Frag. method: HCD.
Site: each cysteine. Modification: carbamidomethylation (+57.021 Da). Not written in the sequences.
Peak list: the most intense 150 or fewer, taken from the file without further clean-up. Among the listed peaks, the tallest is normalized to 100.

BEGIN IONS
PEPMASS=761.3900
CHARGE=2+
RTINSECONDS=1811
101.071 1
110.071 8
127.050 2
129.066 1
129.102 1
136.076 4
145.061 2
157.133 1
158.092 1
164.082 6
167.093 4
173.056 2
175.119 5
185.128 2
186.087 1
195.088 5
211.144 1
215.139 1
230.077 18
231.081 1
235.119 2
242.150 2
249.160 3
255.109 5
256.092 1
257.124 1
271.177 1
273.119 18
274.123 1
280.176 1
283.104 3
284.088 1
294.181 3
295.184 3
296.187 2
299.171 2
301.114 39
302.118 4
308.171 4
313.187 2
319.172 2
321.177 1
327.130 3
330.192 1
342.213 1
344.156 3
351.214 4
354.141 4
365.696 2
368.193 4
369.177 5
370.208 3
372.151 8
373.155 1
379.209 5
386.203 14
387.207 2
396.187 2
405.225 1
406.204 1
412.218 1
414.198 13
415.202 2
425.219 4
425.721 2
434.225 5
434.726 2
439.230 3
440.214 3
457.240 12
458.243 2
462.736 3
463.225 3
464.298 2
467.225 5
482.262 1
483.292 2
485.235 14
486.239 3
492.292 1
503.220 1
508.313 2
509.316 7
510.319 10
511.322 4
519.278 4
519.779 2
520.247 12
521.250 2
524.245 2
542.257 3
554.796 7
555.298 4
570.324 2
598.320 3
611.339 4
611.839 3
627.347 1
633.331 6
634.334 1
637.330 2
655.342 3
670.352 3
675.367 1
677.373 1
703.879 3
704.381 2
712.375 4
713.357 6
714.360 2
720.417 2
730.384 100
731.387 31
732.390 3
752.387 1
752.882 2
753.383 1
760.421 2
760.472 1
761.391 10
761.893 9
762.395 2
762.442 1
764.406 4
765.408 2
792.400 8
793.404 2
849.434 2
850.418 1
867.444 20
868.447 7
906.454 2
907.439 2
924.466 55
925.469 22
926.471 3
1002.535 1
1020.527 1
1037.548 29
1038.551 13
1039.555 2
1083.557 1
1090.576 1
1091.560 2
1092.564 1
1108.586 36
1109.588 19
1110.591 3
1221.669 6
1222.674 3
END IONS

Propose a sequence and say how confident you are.
- N[+0.9840]GGAIALGHPLGGSGSR (almost certain)

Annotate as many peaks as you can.
internal GA-CO 101.071 | imm. H 110.071 | internal GA 129.066 | a2 145.061 | internal AI-CO 157.133 | y1-NH3 158.092 | internal GH-CO 167.093 | b2 173.056 | y1 175.119 | internal AI 185.128 | internal GGA 186.087 | internal GH 195.088 | internal PL 211.144 | b3 230.077 | b3 isotope 231.081 | internal HP 235.119 | internal GAI 242.150 | a4 273.119 | a4 isotope 274.123 | b4-H2O 283.104 | b4-NH3 284.088 | internal GGAI 299.171 | b4 301.114 | b4 isotope 302.118 | internal LGH 308.171 | internal GAIA 313.187 | y3 319.172 | y8^2 365.696 | internal ALGH 379.209 | a5 386.203 | a5 isotope 387.207 | b5-H2O 396.187 | internal LGHP 405.225 | y4 406.204 | internal PLGGS 412.218 | b5 414.198 | b5 isotope 415.202 | y9-H2O^2 425.219 | y9-H2O^2 isotope 425.721 | y9^2 434.225 | y9^2 isotope 434.726 | a6 457.240 | a6 isotope 458.243 | y10^2 462.736 | y5 463.225 | b6-H2O 467.225 | b6 485.235 | b6 isotope 486.239 | y6-NH3 503.220 | y11^2 519.278 | y11^2 isotope 519.779 | y6 520.247 | y6 isotope 521.250 | y12^2 554.796 | y12^2 isotope 555.298 | a7 570.324 | b7 598.320 | y13^2 611.339 | y13^2 isotope 611.839 | a8 627.347 | y7 633.331 | y7 isotope 634.334 | b8-H2O 637.330 | b8 655.342 | y15^2 675.367 | y16^2 703.879 | y16^2 isotope 704.381 | y8-H2O 712.375 | y8-NH3 713.357 | y8-NH3 isotope 714.360 | y8 730.384 | y8 isotope 731.387 | y8 2nd isotope 732.390 | parent-H2O^2 752.387 | parent-NH3^2 752.882 | parent-NH3^2 isotope 753.383 | parent^2 761.391 | parent^2 isotope 761.893 | parent^2 2nd isotope 762.395 | a9 764.406 | a9 isotope 765.408 | b9 792.400 | b9 isotope 793.404 | y9-H2O 849.434 | y9-NH3 850.418 | y9 867.444 | y9 isotope 868.447 | y10-H2O 906.454 | y10-NH3 907.439 | y10 924.466 | y10 isotope 925.469 | y10 2nd isotope 926.471 | b11 1002.535 | y11-NH3 1020.527 | y11 1037.548 | y11 isotope 1038.551 | y11 2nd isotope 1039.555 | y12-H2O 1090.576 | y12-NH3 1091.560 | y12-NH3 isotope 1092.564 | y12 1108.586 | y12 isotope 1109.588 | y12 2nd isotope 1110.591 | y13 1221.669 | y13 isotope 1222.674

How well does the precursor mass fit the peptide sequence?
Theory gives m/z 761.3921; the error is then -2.7 ppm.

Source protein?
3-ketoacyl-CoA thiolase, mitochondrial (ACAA2, P42765), residues 344 to 360.

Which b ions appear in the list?
b2, b3, b4, b5, b6, b7, b8, b9 and b11.

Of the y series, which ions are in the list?
y1, y3, y4, y5, y6, y7, y8, y9, y10, y11, y12, y13, y15 and y16.